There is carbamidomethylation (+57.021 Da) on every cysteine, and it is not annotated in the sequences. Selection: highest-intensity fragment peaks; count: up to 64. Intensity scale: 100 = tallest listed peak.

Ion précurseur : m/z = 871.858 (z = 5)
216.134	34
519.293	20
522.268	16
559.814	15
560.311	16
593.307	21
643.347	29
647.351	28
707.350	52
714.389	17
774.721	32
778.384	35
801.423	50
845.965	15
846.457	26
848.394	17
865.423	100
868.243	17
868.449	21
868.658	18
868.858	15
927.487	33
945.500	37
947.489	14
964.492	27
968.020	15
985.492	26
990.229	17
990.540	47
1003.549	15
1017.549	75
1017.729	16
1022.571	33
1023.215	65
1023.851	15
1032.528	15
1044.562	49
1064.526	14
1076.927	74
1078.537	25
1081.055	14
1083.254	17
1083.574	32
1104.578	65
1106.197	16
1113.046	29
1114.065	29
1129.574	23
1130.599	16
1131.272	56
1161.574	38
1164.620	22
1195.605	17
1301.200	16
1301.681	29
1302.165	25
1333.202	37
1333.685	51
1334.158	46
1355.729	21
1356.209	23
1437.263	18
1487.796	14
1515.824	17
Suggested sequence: FGVSKPLESVPIVAEHPFVPPSAPTRPEVYYVSANAM[+15.9949]SIR, probability 0.90
Modifications: oxidation on M37
Monoisotopic mass: 4354.2460 Da
Share of listed intensity explained: 62%
Bonds covered: 17 of 39
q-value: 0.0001
Species: Mus musculus
Precursor neutral mass: 4354.254 Da
Residues the ladder does not order: F1-K5, P6-S9, P11-H16, P17-F18, S22-A23, P24-V29, M37-R40
Peak assignments:
522.268: y4
593.307: y5
707.350: y6
778.384: y7
865.423: y8
964.492: y9
985.492: y17^2
1064.526: y19^2
1113.046: y20^2
1161.574: y21^2
774.721: y21^3
1333.202: y24^2
1104.578: y30^3
519.293: b5
945.500: b9
1044.562: b10
845.965: b16^2
968.020: b18^2
1017.549: b19^2
1022.571: b29^3
1076.927: b30^3
1131.272: b31^3
643.347: y6-CH4SO
714.389: y7-CH4SO
801.423: y8-CH4SO
848.394: y8-NH3
1032.528: y19-CH4SO^2
1081.055: y20-CH4SO^2
1129.574: y21-CH4SO^2
927.487: b9-H2O
868.243: p-H2O^5
868.449: p-NH3^5
216.134: int. SK
647.351: int. PIVAEH

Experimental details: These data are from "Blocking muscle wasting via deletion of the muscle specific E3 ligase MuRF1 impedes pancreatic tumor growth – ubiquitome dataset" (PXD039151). Sample: Mus musculus. Conditions of this sample: material: tibialis anterior muscle (pooled); extract: diGly (K-ε-GG) ubiquitin remnant peptide enrichment. The digestion used trypsin. Mass spectrometer: Orbitrap Fusion Lumos. Fragmentation method: HCD.